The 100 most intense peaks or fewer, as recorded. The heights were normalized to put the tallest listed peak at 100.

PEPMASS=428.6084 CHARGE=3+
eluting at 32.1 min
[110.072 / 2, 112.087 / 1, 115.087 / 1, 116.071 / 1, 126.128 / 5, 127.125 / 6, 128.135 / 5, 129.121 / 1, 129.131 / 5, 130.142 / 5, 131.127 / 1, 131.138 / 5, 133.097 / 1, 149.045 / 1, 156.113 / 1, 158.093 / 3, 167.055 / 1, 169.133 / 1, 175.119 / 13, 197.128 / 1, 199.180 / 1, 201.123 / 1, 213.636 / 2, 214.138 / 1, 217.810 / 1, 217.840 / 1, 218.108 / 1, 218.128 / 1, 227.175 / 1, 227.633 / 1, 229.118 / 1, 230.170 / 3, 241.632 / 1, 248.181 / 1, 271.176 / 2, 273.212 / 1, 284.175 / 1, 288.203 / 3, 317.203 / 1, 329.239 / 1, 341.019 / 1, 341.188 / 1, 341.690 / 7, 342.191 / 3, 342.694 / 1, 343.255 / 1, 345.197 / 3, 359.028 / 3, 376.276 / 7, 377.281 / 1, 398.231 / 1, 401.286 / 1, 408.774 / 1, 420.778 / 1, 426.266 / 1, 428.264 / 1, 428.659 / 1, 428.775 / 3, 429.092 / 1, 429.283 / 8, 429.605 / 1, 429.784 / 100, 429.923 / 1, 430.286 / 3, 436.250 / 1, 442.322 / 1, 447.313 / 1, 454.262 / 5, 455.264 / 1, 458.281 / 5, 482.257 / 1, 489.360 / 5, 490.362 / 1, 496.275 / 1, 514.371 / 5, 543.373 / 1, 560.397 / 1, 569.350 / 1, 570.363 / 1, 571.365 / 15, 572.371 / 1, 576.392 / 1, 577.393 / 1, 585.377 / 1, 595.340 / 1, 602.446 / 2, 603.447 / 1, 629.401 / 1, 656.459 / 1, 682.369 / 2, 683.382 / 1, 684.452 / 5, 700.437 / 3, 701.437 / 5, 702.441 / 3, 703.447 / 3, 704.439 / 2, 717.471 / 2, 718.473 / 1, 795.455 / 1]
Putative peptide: (+229.16)-SHLDLLK(+229.16)
Posterior probability: 65%
Other candidates: (+229.16)-SHLDLIK(+229.16) (confidence 30%)
Peaks accounted for, taking the likeliest candidate:
imm. H	110.072
tag reporter	126.128
tag reporter	127.125
tag reporter	128.135
tag reporter	129.131
tag reporter	130.142
tag reporter	131.138
b2²⁺	227.633
intact tag	230.170
b3²⁺	284.175
b1	317.203
b4²⁺	341.690
b4²⁺ isotope	342.191
b4²⁺ 2nd isotope	342.694
y1	376.276
y1 isotope	377.281
b5²⁺	398.231
a2	426.266
b2-H2O	436.250
b2	454.262
b2 isotope	455.264
y2	489.360
y2 isotope	490.362
y3	602.446
y3 isotope	603.447
b4	682.369
y4-NH3	700.437
y4	717.471
y4 isotope	718.473
b5	795.455

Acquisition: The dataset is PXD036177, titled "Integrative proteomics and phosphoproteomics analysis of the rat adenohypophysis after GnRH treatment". The sample comes from Rattus norvegicus. Conditions of this sample: material: adenohypophysis; multiplexed conditions: negative control and GnRH (gonadorelin) treated. enzyme=trypsin. Which instrument and fragmentation? Q Exactive HF and HCD.